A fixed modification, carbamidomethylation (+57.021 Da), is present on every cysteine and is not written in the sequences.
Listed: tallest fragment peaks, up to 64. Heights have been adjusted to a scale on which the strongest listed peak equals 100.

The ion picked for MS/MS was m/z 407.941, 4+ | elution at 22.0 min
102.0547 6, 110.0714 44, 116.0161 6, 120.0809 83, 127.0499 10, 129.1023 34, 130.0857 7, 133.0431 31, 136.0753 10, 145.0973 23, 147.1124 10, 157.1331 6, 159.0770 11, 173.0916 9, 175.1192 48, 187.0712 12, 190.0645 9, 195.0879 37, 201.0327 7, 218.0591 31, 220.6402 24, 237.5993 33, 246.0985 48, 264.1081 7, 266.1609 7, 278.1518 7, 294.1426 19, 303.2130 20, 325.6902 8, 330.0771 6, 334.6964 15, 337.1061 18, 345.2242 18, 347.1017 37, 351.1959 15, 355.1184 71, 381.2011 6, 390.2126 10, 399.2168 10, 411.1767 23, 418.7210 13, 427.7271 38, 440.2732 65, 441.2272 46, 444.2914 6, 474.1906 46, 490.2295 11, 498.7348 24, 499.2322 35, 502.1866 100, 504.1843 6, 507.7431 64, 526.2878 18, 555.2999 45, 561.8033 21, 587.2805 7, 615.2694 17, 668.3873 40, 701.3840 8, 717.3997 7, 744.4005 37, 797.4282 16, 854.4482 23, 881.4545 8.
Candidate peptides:
* HGCFICGELDHKR	very strong
Modified residues: only the fixed ones | Calculated monoisotopic mass: 1627.7348 Da | Explained intensity: 70% | Observed mass: 1627.735 Da
Annotated peaks: 102.0547 (E immonium) | 110.0714 (H immonium) | 120.0809 (F immonium) | 133.0431 (C(cam) immonium) | 159.0770 (internal-GE-CO) | 175.1192 (y1) | 187.0712 (internal-GE) | 190.0645 (internal-GC-CO) | 195.0879 (b2) | 218.0591 (internal-GC) | 220.6402 (y3 2+) | 266.1609 (internal-HK) | 278.1518 (y4 2+) | 303.2130 (y2) | 325.6902 (y5-H2O 2+) | 334.6964 (y5 2+) | 337.1061 (b3-H2O) | 347.1017 (internal-CGE) | 355.1184 (b3) | 390.2126 (y6-H2O 2+) | 399.2168 (y6 2+) | 418.7210 (y7-H2O 2+) | 427.7271 (y7 2+) | 440.2732 (y3) | 474.1906 (a4) | 498.7348 (y8-H2O 2+) | 499.2322 (y8-NH3 2+) | 502.1866 (b4) | 507.7431 (y8 2+) | 555.2999 (y4) | 587.2805 (a5) | 615.2694 (b5) | 668.3873 (y5) | 797.4282 (y6) | 854.4482 (y7)

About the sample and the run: Sample conditions: run type: standard. Fragmentation = HCD. These are synthetic peptides, not a digest.